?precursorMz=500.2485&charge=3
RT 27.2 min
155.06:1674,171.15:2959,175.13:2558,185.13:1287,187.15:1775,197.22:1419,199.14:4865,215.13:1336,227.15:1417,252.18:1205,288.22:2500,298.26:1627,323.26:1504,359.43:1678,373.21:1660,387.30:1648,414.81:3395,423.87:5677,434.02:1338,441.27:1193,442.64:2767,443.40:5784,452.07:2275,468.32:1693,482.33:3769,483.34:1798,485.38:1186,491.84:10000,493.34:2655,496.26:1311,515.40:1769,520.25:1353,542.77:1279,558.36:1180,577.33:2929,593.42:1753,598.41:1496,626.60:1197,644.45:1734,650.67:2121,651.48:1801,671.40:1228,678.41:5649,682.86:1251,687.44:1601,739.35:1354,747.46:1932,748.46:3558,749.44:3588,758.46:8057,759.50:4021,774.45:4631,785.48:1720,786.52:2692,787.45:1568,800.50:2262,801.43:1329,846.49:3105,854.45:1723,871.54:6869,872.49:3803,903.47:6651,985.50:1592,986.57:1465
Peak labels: y1 = 175.13, y6 = 739.35, y7 = 854.45, y8 = 985.50, y8^2 = 493.34, y9^2 = 542.77, y10^2 = 593.42, y11^2 = 650.67, b2 = 199.14, b6^2 = 323.26, b11^2 = 598.41, b5-H2O = 496.26, a2 = 171.15
Ranking:
1. VVDTVMDNHAIER | very likely, 90%
Modifications: none | Molecular formula: C62H103N19O22S | Mass error: -0.6 ppm | Intensity explained: 16% | Bonds covered: 8 of 12 | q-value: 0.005 | Neutral mass: 1497.724 Da | Order not shown by the fragments: N8-I11

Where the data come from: Sample details: organism: enrichment culture (Acetobacterium wieringae and Comamonas sp.); material: cells; medium: H2/bicarbonate minimal medium; treatment: no isoprene; time: 10 days. Digested with trypsin. Peptides were fragmented with HCD and the spectra were recorded on Orbitrap Fusion Lumos. Fragment m/z values are accurate only to about 0.5.